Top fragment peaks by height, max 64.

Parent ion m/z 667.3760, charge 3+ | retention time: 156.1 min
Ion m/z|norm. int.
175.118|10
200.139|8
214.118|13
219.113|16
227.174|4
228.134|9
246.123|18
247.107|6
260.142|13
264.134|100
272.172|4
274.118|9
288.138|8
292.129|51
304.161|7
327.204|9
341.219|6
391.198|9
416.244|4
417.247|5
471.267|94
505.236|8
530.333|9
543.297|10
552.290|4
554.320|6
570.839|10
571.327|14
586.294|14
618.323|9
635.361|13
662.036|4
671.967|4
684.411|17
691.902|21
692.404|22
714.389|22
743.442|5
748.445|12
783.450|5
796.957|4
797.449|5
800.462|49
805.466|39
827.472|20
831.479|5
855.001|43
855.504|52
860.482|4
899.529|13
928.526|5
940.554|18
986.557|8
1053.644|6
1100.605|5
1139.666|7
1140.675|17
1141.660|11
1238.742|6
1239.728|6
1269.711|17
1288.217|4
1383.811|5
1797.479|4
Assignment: [Carbamidomethyl]-SFVNLIESLLIKDPAQR
Match confidence: 80%
Could also be: another sequence or form (20%)
Marked peaks:
ion	m/z
y1	175.118
y4	471.267
y5	586.294
y6	714.389
y7	827.472
y8	940.554
y9	1053.644
y10	1140.675
y10^2	570.839
y11	1269.711
y11^2	635.361
y12^2	691.902
y13^2	748.445
y14^2	805.466
y15^2	855.001
y16^2	928.526
b2	292.129
b3	391.198
b4	505.236
b5	618.323
y14-17^2	796.957
b2-18	274.118
a2	264.134
internal NL-28	200.139
internal VN	214.118
internal LI	227.174
internal NL	228.134
internal VNL	327.204
internal NLI	341.219
y12^2 M+1	692.404
y15^2 M+1	855.504

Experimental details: Sample origin: Arabidopsis thaliana. Digestion was done with trypsin.